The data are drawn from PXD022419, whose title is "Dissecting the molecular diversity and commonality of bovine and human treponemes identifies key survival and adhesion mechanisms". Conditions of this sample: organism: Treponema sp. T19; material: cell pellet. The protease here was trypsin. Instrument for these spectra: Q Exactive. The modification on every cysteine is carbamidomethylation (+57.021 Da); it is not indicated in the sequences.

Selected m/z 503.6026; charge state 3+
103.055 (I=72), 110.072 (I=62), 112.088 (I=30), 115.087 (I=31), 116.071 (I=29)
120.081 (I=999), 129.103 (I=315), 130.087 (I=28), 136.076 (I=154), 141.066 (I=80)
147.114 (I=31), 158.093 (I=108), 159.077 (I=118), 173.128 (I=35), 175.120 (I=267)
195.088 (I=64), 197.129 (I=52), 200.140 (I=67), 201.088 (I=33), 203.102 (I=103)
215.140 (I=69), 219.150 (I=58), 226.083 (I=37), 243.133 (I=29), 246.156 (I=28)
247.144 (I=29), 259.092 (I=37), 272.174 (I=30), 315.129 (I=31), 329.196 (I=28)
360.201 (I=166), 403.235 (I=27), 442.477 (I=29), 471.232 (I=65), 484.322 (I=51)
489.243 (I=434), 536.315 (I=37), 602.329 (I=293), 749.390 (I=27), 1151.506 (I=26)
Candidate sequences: {"AKFVAENFLENAR": "99%"}
Modified residues: none; Error: +5.1 ppm; Backbone bonds with an ion: 7 of 12; Neutral mass: 1507.786 Da
Assignments:
mz,ion
112.088,R-NH3 immonium
120.081,F immonium
158.093,y1-NH3
175.120,y1
200.140,b2
201.088,internal AE
215.140,internal LE-CO
219.150,internal FV-CO
243.133,internal LE
246.156,y2
247.144,internal FV
315.129,internal AEN
329.196,b3-H2O
360.201,y3
471.232,y4-H2O
489.243,y4
602.329,y5
749.390,y6